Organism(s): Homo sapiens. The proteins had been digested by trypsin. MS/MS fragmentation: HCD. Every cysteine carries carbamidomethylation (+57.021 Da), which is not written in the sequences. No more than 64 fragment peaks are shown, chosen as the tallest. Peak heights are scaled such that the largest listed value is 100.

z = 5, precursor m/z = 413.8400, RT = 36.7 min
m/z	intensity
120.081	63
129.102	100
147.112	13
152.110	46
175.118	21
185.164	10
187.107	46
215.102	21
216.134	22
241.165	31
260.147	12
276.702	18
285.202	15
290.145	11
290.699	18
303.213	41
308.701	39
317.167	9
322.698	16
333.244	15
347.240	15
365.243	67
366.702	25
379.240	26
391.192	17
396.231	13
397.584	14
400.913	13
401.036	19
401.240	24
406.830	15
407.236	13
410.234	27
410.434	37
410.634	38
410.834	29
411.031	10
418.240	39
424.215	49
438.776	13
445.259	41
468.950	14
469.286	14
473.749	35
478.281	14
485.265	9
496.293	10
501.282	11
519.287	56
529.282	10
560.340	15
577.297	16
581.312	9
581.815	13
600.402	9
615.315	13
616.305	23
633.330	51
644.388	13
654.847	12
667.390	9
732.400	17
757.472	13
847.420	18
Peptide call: RKLM(+15.99)VIFSKVDVNTDRK
Confidence: fairly high
Modified residues: oxidation on M4; Theoretical neutral mass: 2064.1514 Da; Precursor mass error: +5.9 ppm; Share of listed intensity explained: 73%; Residues the ladder does not order: R1-K2, L3-V5
What each peak is:
120.081	F immonium
129.102	y1-H2O
147.112	y1
152.110	y2^2
187.107	internal VD-CO
215.102	internal VD
216.134	internal SK
260.147	y4^2
285.202	b2
303.213	y2
317.167	y5^2
322.698	b5^2
366.702	y6^2
379.240	b6^2
401.036	precursor-CH4SO^5
401.240	precursor-CH4SO^5 iso1
410.234	precursor-H2O^5
410.434	precursor-NH3^5
410.634	precursor-NH3^5 iso1
410.834	precursor-NH3^5 iso2
411.031	precursor-NH3^5 iso3
418.240	y3
424.215	y7^2
445.259	b11^3
473.749	y8^2
478.281	b12^3
496.293	b8^2
519.287	y4
529.282	y9-NH3^2
560.340	b9^2
581.312	y10^2
581.815	y10^2 iso1
615.315	y5-H2O
616.305	y5-NH3
633.330	y5
644.388	b5
654.847	y11^2
667.390	b11^2
732.400	y6
757.472	b6
847.420	y7